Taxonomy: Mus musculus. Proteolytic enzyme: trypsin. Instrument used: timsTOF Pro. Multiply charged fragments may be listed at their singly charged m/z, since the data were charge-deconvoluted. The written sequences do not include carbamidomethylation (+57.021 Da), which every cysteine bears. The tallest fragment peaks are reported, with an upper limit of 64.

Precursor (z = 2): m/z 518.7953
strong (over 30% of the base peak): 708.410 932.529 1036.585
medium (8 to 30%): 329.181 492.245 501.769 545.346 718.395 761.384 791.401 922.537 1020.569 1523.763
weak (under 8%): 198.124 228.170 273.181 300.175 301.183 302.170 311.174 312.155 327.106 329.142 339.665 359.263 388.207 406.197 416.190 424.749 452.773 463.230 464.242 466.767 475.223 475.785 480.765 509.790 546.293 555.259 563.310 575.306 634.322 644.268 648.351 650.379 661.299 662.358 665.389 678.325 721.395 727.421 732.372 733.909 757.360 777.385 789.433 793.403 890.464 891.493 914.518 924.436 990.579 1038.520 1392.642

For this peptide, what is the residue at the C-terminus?
K (lysine).

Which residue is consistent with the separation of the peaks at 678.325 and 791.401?
Difference 113.076, in line with leucine or isoleucine (L/I) (residue mass 113.084).

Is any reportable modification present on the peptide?
Yes, it is modified: hydroxyisobutyrylation on K2.

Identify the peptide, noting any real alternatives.
NK[hydroxyisobutyryl]YWLVK, fairly confident

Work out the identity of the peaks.
y2-H2O 228.170
y4²⁺ 273.181
a2 301.183
b2-H2O 311.174
b2-NH3 312.155
b2 329.181
b4²⁺ 339.665
y3 359.263
internal-YWL 463.230
a3 464.242
b3-NH3 475.223
b3 492.245
prec-H2O²⁺ 509.790
y4 545.346
b4-NH3 661.299
b4 678.325
y5 708.410
b5 791.401
b6 890.464
y6 922.537
prec 1036.585

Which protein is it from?
Procathepsin L (Ctsl, P06797), residues 293 to 299.

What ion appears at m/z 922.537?
The annotation at m/z 922.537 is y6, which stands for the last 6 residues (KYWLVK), charge 1+.